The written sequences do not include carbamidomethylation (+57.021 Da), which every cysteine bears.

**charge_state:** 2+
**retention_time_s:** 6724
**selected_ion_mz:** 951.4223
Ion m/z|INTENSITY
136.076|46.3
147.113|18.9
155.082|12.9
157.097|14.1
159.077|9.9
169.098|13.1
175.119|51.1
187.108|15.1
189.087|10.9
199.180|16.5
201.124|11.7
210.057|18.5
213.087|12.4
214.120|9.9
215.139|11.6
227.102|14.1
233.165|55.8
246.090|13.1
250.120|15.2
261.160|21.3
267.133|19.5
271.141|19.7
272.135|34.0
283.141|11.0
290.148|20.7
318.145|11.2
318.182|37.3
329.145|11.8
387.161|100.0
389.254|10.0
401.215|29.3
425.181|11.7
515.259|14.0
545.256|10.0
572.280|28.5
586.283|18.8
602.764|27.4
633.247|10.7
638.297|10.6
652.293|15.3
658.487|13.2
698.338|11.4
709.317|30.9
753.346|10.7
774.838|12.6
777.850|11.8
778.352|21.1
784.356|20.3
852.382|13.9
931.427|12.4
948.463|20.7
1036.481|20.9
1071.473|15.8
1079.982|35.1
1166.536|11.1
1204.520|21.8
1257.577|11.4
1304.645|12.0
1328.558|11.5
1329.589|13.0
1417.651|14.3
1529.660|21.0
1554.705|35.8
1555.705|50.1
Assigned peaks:
* 267.133 = y2
* 272.135 = b2
* 329.145 = internal DVN
* 387.161 = b3
* 572.280 = b5
* 602.764 = b11(2+)
* 633.247 = internal PDFSAD
* 652.293 = b12(2+)
* 709.317 = b13(2+)
* 774.838 = b14(2+)
* 784.356 = b7
* 931.427 = b8
* 1071.473 = b10-H2O
* 1204.520 = b11
Putative peptide: RDN[+0.9840]GKPDFSADVNMSTF (confidence 99%)
Modified residues: deamidation on N3
Theoretical neutral mass: 1900.8261 Da
Intensity explained: 28%
Bonds covered: 10 of 16
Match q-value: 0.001
From protein: RRM domain-containing protein (hrpr-1, Q9NLD1)
Location: 595-611

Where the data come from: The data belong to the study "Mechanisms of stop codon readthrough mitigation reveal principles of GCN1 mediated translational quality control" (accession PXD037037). Species in the dataset: Caenorhabditis elegans and Homo sapiens. The enzyme used for digestion was trypsin. Acquisition: HCD on Q Exactive HF.